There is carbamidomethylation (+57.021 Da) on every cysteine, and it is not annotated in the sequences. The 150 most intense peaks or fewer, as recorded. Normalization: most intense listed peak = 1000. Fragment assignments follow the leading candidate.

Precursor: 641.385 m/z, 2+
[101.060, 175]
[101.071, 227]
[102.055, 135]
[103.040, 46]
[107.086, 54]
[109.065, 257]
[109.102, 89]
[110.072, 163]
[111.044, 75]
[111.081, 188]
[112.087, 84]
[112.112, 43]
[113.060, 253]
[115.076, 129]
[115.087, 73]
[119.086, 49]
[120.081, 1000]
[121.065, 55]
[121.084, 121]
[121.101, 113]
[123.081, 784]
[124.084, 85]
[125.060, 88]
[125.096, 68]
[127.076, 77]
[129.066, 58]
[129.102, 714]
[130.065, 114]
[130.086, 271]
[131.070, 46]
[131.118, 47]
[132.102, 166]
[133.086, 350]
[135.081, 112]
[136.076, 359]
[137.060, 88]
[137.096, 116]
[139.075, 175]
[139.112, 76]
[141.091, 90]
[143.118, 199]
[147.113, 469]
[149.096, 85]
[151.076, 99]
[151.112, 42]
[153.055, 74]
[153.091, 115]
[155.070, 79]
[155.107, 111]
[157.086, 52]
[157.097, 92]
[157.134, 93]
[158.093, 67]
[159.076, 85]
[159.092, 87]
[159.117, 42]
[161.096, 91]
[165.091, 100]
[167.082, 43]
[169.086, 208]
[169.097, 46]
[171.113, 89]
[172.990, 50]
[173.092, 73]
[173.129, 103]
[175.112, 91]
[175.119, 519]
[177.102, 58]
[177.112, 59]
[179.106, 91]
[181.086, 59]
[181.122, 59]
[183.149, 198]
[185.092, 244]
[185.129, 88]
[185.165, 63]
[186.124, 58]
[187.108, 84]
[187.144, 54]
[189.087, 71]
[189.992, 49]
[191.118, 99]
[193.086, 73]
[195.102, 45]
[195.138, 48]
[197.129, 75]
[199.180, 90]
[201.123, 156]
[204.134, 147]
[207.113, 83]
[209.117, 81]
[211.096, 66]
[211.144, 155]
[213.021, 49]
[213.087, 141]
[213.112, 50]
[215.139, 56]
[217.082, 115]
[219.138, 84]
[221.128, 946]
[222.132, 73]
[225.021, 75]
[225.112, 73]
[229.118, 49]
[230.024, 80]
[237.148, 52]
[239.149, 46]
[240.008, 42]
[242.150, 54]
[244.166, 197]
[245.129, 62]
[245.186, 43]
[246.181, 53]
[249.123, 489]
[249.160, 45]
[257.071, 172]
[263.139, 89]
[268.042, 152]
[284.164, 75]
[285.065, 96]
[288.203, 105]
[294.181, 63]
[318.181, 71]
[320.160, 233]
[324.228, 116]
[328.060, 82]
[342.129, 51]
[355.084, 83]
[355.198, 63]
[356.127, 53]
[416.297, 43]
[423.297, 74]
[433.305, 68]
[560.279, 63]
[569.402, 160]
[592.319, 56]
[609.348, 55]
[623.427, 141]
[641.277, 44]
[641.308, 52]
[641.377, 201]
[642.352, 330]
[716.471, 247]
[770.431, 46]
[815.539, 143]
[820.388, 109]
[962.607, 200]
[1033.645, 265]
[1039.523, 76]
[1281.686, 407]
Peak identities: 120.081 imm. F | 121.084 imm. F iso1 | 129.102 y1-H2O | 130.086 y1-NH3 | 147.113 y1 | 221.128 a2 | 222.132 a2 iso1 | 246.181 y2 | 249.123 b2 | 318.181 int. AFV | 320.160 b3 | 324.228 int. PIL | 423.297 int. PILV | 569.402 y5 | 716.471 y6 | 815.539 y7 | 962.607 y8 | 1033.645 y9
Possible peptides:
1. TFAFVFPILVK [99%]
Monoisotopic mass: 1280.7533 Da
Share of listed intensity explained: 28%
Bond coverage: 7 of 10
Protein: RNA helicase (LOC104237485, A0A1U7XK01)
Location: 194-204
Observed mass: 1280.755 Da

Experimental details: The analysed material came from Nicotiana benthamiana. The sample: material: leaf; extract: streptavidin-enriched biotinylated proteins; treatment: biotin labelling; method: Q Exactive HF, top7; pooled peak list. Enzyme used for proteolysis: trypsin. These are deconvoluted peaks, so an ion of higher charge, the precursor included, can appear at its 1+ m/z.